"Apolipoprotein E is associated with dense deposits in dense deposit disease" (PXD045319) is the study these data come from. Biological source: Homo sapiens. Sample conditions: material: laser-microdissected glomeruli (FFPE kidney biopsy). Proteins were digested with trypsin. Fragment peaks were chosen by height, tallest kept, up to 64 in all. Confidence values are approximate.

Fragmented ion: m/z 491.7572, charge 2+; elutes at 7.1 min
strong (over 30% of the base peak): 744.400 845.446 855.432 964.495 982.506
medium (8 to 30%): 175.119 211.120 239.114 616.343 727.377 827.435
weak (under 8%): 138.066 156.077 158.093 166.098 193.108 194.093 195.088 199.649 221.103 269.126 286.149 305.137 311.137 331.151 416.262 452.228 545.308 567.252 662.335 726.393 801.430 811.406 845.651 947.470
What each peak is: y1+ (175.119) | y3+ (416.262) | y4+ (545.308) | y5+ (616.343) | y6+ (744.400) | y7+ (845.446) | b2+ (239.114) | b5+ (567.252) | y1-NH3+ (158.093) | y2-NH3+ (286.149) | y6-H2O+ (726.393) | y6-NH3+ (727.377) | y7-H2O+ (827.435) | b2-H2O+ (221.103) | a2+ (211.120) | precursor+ (982.506)
Hits: {"HTQAELQR": "firm, 99%"}
Mods: none | Calculated monoisotopic mass: 981.4992 Da | Mass error: +0.7 ppm | Explained intensity: 63% | Bonds covered: 6 of 7 | Species: Homo sapiens | Precursor neutral mass: 981.500 Da | Order not fixed by the main ion series: L6-Q7